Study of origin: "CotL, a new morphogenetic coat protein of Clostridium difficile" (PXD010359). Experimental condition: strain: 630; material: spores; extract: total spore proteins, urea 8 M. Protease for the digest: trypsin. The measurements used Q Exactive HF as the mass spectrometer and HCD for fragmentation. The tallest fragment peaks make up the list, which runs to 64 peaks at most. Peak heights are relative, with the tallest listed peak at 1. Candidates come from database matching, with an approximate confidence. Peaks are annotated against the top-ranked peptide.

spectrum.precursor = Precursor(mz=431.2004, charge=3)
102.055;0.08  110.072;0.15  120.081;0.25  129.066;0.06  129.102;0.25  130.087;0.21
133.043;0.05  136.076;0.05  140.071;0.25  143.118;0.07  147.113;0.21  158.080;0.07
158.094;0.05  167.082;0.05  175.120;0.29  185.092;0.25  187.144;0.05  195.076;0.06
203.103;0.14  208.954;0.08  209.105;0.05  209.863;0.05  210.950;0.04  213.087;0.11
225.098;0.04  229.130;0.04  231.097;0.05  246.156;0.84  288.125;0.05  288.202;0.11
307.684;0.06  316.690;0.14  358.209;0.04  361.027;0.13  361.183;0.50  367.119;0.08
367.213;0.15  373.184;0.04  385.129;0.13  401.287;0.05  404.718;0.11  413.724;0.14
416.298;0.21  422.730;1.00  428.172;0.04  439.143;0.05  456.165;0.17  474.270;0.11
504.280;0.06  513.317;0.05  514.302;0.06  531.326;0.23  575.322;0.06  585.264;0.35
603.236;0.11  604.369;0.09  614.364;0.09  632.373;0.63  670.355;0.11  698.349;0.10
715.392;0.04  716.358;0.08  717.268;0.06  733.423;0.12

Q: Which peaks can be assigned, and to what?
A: 175.120 is y1 +R | 246.156 is y2 +A | 361.183 is y3 +D | 474.270 is y4 +L | 575.322 is y5 +T | 385.129 is b3 +C[+57.0215]SH | 456.165 is b4 +A | 603.236 is b5 +F | 717.268 is b6 +N | 158.094 is y1-NH3 | 229.130 is y2-NH3 | 367.119 is b3-H2O | 133.043 is a1 | 428.172 is a4 | 110.072 is Imm-H | 120.081 is Imm-F

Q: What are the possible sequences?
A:
1. C[+57.0215]SHAFNTLDAR [99%]

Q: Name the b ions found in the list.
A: b3, b4, b5 and b6.

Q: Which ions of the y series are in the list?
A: y1, y2, y3, y4 and y5.

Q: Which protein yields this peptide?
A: Glycine--tRNA ligase alpha subunit (glyQ, Q182B9), residues 239 to 249.